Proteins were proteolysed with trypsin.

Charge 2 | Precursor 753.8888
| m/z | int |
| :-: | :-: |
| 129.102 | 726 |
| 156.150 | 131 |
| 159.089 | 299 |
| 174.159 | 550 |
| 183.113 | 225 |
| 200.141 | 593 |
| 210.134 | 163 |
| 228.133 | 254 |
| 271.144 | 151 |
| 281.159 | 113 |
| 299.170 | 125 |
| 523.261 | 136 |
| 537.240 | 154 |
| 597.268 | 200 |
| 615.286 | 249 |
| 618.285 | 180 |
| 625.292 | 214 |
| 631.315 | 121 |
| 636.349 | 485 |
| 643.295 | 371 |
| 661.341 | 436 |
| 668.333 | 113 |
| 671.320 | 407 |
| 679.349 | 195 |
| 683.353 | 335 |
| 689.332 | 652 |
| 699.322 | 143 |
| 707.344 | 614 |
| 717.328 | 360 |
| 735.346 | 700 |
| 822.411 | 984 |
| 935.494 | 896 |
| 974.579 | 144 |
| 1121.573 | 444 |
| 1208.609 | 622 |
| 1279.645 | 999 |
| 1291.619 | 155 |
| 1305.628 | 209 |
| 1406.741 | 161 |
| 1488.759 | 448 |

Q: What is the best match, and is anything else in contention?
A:
* QVASWIADIQYGR	very strong

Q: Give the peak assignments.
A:
159.089 W immonium
200.141 a2
228.133 b2
281.159 b3-H2O
299.170 b3
523.261 y4
631.315 y11-H2O^2+
636.349 y5
668.333 b6-NH3
822.411 y7
935.494 y8
1121.573 y9
1208.609 y10
1279.645 y11